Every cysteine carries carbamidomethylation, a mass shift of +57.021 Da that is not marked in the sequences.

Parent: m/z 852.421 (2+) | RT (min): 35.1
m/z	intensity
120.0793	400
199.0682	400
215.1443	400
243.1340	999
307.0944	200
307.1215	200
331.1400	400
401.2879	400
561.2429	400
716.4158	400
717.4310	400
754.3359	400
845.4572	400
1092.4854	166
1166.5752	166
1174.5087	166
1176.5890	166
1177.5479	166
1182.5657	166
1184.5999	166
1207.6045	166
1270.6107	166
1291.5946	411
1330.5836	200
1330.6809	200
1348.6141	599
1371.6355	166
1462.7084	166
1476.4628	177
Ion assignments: y3 401.29 | y7 845.46 | y10 1176.59 | y11 1291.59 | y12 1348.61 | b2 243.13 | b11 1174.51 | b7-18 754.34
Match: ELLGDDESEVSELLR
Chance of being right: 99%
Not ruled out: -
Mods: none | Molecular formula: C71H118N18O30 | Intensity explained: 40% | Bonds covered: 7 of 14 | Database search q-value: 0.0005 | From protein: Seipin-1 (LOC101508835, A0A1S2XQB1) | Measured neutral mass: 1702.827 Da

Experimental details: The sample was prepared from Cicer arietinum. Experimental condition: material: seed; extract: TiO2 phosphopeptide enrichment. The proteins were cleaved with trypsin. Recorded on TripleTOF 6600.